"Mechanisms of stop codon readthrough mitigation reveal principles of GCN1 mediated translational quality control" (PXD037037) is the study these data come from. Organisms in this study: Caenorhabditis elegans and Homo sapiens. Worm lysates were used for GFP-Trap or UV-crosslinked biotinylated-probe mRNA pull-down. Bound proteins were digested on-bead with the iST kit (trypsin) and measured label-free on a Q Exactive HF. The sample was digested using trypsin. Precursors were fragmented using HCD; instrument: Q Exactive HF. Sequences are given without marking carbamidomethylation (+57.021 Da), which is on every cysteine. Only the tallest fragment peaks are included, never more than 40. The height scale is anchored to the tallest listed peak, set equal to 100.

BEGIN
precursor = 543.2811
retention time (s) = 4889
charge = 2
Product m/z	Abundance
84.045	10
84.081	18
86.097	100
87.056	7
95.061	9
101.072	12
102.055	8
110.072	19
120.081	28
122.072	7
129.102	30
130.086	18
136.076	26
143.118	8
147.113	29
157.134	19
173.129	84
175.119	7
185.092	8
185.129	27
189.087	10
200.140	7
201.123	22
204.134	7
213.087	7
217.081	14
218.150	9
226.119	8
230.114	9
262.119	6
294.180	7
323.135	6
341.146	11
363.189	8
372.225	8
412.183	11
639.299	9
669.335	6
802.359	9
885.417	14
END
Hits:
1. IAVYFESEK (99%)
Molecular formula: C51H76N10O16; Calculated mass: 1084.5441 Da; Error: +3.3 ppm; Matched intensity: 55%; Backbone bonds with an ion: 5 of 8; Source protein: Intermediate filament protein ifd-2 (ifd-2, Q19782); Protein positions: 101-109; Species: Caenorhabditis elegans; Observed mass: 1084.548 Da; Residues whose order the peaks leave open: I1-A2, F5-E6, S7-E8
Peaks accounted for: 147.113 = y1, 363.189 = y3, 639.299 = y5, 802.359 = y6, 185.129 = b2, 129.102 = y1-H2O, 130.086 = y1-NH3, 157.134 = a2, 189.087 = internal ES-CO, 217.081 = internal ES, 84.045 = E-H2O immonium, 84.081 = K-NH3 immonium, 86.097 = L/I immonium, 102.055 = E immonium, 120.081 = F immonium, 136.076 = Y immonium